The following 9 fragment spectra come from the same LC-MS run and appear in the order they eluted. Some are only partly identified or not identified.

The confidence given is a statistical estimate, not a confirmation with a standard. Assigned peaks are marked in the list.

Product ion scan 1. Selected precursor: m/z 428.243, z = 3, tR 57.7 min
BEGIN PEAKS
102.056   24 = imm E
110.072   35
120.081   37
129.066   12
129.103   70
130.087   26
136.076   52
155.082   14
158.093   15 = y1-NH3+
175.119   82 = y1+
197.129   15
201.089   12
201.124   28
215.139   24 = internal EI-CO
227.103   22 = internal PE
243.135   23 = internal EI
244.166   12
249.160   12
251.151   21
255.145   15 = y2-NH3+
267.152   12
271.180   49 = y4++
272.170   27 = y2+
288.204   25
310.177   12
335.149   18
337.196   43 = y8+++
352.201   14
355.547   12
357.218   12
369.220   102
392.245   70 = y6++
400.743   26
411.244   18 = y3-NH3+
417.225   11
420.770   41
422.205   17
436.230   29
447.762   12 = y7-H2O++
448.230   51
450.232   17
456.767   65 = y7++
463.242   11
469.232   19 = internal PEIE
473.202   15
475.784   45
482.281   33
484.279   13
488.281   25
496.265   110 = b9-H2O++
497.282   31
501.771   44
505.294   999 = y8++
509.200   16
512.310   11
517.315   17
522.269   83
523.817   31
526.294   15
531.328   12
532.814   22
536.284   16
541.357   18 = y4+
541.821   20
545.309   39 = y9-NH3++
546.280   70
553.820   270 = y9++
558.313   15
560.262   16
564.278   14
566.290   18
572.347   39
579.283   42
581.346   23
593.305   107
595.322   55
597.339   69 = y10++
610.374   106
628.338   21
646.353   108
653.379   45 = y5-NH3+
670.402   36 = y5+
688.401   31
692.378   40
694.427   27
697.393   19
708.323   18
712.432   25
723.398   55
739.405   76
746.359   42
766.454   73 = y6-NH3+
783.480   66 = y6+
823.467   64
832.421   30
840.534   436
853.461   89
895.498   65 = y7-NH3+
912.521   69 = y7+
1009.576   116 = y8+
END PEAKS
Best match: SSPPEIELRPR picked at isotope +2
Confidence in the match: 99%
Formula: C55H93N17O18
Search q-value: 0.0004

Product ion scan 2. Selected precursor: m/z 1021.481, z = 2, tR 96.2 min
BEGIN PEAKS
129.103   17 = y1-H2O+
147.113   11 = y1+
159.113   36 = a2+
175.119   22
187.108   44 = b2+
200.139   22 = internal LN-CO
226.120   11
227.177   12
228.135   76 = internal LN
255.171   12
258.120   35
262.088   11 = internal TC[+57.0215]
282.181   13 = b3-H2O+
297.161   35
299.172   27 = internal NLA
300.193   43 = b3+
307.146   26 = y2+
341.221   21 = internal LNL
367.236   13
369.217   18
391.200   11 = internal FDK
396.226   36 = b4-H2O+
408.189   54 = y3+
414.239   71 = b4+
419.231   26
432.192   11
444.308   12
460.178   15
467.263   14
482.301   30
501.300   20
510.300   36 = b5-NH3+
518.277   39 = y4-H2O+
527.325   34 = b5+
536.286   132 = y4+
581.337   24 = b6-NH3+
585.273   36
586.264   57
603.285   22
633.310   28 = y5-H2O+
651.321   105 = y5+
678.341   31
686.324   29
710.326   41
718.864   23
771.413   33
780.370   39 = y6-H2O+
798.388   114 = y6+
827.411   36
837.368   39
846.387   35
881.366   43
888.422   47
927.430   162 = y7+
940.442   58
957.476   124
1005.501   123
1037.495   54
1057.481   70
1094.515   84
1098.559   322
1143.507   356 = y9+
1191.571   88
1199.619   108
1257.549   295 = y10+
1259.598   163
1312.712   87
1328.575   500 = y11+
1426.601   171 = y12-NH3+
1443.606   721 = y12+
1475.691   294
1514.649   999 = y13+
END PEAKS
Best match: SVLNLADANSEEFDKTC[+57.0215]K picked at isotope +1
Confidence in the match: 99%
Formula: C85H137N23O33S
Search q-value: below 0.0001

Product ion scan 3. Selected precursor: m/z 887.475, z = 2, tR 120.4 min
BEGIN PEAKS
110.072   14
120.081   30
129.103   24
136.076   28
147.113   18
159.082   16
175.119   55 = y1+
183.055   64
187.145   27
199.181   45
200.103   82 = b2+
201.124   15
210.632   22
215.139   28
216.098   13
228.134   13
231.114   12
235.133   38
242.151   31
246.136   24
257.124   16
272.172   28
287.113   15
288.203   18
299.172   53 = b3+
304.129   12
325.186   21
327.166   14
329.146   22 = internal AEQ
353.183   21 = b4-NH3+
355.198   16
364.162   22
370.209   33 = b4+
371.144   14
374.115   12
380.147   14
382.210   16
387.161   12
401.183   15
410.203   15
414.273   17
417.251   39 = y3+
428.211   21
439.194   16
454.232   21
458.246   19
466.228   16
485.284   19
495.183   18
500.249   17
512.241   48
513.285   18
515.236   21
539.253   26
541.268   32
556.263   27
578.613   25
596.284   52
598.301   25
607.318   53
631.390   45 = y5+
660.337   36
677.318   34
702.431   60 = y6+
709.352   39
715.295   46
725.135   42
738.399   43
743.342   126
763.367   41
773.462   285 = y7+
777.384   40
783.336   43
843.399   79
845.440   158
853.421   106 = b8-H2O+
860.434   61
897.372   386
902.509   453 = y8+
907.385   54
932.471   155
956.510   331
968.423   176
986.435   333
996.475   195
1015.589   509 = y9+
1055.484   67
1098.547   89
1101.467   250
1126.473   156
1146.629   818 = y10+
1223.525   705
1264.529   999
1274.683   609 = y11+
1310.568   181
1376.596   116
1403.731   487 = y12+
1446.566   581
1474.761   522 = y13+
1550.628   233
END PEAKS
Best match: AQVAEQMLEAATLNKR picked at isotope +1
Confidence in the match: 99%
Formula: C74H129N23O25S
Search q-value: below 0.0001

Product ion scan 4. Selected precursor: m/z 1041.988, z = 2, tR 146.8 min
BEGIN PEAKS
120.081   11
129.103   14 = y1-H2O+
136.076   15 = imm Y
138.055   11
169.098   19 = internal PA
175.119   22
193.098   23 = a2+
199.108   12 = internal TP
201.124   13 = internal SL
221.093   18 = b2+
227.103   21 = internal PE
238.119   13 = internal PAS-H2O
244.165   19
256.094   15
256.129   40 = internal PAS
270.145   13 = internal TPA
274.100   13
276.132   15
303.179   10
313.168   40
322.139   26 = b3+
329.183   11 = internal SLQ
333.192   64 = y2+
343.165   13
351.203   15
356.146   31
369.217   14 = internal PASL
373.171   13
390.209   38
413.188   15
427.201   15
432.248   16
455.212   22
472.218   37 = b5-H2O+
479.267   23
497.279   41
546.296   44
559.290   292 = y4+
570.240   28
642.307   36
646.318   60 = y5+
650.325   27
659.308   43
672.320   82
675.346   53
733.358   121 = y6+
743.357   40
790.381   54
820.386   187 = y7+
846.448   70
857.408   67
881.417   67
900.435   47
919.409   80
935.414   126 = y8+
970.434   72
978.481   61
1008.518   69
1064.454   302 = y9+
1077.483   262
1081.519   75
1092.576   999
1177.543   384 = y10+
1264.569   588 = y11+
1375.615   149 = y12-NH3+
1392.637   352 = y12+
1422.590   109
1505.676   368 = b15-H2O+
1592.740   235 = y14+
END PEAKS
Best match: GYTPASLQSLEDSSSPEWK picked at isotope +1
Confidence in the match: 99%
Formula: C91H136N22O34
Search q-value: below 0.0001

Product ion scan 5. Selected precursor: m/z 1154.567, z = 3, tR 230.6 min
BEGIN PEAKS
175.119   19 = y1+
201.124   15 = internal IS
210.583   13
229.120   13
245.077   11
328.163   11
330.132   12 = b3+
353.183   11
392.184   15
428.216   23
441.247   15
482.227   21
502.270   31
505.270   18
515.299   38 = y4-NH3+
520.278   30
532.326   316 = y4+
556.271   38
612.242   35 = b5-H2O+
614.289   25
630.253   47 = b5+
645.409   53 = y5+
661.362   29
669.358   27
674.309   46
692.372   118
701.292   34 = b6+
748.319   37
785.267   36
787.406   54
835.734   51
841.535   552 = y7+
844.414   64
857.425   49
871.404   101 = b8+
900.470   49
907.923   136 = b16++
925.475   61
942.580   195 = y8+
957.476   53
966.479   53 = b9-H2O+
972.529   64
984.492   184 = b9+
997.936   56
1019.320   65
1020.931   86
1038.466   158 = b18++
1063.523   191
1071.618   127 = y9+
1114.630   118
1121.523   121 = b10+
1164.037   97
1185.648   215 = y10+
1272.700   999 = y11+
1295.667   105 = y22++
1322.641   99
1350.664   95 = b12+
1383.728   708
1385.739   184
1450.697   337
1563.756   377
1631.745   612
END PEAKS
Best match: EEAYHAGLIHTQFTTDM[+15.9949]NISNETPVIPIFR picked at isotope +1
Confidence in the match: 98%
Formula: C154H234N40O49S
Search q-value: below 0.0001

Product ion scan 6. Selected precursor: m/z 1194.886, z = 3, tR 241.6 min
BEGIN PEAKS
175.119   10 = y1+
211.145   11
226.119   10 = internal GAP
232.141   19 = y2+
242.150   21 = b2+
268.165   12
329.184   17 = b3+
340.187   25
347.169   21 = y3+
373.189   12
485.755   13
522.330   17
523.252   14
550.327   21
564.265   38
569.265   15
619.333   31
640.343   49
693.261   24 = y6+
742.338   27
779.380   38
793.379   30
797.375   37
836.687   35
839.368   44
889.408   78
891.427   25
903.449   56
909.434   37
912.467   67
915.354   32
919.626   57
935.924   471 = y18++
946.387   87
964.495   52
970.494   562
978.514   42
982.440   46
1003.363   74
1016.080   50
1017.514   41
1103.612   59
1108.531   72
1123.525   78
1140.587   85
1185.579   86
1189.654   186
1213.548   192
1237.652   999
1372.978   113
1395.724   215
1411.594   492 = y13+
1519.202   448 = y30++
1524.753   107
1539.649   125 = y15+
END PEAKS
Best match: IQSESPSYGGAIFSLSSPPHGAPANFFAAAC[+57.0215]DDGR picked at isotope +1
Confidence in the match: 90%
Formula: C157H229N43O52S
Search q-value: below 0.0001

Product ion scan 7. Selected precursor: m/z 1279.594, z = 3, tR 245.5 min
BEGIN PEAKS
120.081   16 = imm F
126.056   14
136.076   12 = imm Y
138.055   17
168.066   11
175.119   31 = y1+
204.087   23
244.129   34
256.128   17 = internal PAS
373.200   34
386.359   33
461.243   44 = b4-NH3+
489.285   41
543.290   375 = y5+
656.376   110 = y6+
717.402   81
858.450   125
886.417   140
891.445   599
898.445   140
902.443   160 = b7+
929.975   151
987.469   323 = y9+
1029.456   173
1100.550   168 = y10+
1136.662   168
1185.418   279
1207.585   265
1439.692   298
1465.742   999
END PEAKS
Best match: QVLHNYFPASQSEDAEAFEDSEQLLESDLPPSSR picked at isotope +1
Confidence in the match: 55%

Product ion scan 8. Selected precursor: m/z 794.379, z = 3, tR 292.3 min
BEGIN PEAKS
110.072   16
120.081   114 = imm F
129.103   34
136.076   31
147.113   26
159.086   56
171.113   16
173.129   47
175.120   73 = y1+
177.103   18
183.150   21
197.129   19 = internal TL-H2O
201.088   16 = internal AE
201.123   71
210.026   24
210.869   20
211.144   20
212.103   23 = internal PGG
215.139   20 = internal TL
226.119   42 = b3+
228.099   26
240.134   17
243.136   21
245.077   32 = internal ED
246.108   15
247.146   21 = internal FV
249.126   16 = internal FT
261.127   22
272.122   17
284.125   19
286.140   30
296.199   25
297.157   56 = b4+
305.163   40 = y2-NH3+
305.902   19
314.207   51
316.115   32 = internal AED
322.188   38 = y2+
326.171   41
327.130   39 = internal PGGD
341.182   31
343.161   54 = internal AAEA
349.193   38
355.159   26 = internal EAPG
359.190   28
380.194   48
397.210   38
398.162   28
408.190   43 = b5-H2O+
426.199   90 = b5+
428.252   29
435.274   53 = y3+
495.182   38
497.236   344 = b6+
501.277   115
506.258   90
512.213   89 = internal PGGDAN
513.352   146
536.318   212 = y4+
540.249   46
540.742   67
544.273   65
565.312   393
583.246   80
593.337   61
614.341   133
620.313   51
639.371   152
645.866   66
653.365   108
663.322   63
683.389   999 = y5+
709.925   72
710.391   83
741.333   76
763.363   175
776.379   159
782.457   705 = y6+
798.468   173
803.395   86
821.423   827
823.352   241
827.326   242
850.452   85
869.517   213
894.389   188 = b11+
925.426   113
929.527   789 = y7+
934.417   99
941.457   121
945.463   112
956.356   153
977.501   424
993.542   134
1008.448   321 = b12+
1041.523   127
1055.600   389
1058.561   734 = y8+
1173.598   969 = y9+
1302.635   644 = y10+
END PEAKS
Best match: PGAAEAPGGDANAEDEFVFTLFR
Confidence in the match: 99%
Formula: C106H153N27O36
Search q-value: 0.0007

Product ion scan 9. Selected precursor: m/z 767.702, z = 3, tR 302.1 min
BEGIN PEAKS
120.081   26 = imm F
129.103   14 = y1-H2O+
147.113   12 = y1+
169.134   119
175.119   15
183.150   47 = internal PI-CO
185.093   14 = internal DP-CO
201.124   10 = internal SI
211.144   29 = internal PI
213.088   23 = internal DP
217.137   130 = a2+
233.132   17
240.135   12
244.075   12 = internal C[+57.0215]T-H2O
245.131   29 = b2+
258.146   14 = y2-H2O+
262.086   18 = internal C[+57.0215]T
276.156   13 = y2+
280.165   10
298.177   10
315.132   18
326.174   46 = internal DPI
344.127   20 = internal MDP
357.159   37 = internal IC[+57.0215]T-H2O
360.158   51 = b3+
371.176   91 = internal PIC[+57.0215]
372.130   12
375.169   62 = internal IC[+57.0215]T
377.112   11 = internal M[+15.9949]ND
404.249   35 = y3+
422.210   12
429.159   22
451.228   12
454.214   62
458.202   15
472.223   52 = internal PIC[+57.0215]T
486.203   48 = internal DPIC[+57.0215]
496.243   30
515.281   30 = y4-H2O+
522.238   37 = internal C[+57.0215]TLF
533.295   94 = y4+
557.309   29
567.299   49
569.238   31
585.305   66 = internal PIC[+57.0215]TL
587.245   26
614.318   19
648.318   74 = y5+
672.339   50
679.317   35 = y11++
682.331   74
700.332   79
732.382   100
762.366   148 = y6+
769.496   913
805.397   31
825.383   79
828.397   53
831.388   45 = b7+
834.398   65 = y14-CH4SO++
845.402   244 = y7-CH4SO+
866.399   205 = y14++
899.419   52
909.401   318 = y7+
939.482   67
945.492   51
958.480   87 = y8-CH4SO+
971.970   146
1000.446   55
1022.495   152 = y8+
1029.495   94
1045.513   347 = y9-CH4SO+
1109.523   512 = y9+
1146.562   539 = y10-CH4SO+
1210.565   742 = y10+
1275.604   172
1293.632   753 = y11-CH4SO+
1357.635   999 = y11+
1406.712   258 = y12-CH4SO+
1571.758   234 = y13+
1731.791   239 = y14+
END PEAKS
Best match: IMDPIC[+57.0215]TLFTSIM[+15.9949]NDEKEK
Confidence in the match: 99%
Formula: C98H161N23O34S3
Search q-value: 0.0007
Peptide ends: one end was not made by the enzyme

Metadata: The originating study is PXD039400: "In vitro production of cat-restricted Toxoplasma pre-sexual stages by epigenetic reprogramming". The study covers Homo sapiens and Toxoplasma gondii RH. Infected human fibroblasts were lysed in cell lysis buffer. Proteins were stacked on a NuPAGE gel and digested in-gel with trypsin. NanoLC-MS/MS used a 200 cm µPAC column, a 360-min gradient and a Q Exactive HF. Experimental condition: strain: RH AP2XII-1 mAID / AP2XI-2 mAID; material: infected human foreskin fibroblast cells; genotype: AP2XII-1 and AP2XI-2 conditional double knockdown (auxin-inducible degron); treatment: indole-3-acetic acid (AP2 depletion); time: 48 h; medium: DMEM with 10% fetal bovine serum. Enzyme used for proteolysis: trypsin. Acquisition instrument: Q Exactive HF.